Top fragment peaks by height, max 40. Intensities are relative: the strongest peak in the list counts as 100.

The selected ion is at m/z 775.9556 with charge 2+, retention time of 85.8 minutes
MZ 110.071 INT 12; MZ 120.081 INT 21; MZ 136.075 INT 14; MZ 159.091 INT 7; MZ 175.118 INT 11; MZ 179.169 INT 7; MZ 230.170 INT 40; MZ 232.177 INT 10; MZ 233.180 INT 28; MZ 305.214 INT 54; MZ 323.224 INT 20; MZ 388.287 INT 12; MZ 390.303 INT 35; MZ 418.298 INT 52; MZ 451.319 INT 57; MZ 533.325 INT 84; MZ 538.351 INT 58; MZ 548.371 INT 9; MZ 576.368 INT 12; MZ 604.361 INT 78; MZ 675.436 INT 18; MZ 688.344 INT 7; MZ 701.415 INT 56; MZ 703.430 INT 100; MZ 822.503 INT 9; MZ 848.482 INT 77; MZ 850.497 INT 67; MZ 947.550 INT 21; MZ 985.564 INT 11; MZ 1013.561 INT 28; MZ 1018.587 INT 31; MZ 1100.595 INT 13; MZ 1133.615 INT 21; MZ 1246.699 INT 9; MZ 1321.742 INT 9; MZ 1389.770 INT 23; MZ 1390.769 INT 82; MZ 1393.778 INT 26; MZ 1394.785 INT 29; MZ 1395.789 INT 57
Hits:
1. (tmtpro)-IDAVFYSK(tmtpro) (prob. 99%)
PTMs: a TMTpro tag on the N-terminus and a TMTpro tag on K8
Chemical formula: C61[13C]14H117N11[15N]4O19
Mass error: -2.2 ppm
Share of listed intensity explained: 70%
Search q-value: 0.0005
Protein's organism: Homo sapiens
Neutral mass: 1549.897 Da
Ions assigned:
b_4	703.430
b_2	533.325
b_3	604.361
y_4	848.482
b_5	850.497
y_2	538.351
y_1	451.319
y_3	701.415
cleaved tag	305.214
b_1	418.298
a_1	390.303
y_6	1018.587
b_6	1013.561
Imm-F	120.081
y_5	947.550
y_7	1133.615
a_4	675.436
Imm-Y	136.075
b_7	1100.595
a_3	576.368
a_6	985.564
a_5	822.503

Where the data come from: Organism(s): Homo sapiens. The digesting enzyme was trypsin. The peptide ions were fragmented by HCD; the mass spectrometer was Orbitrap Exploris 480.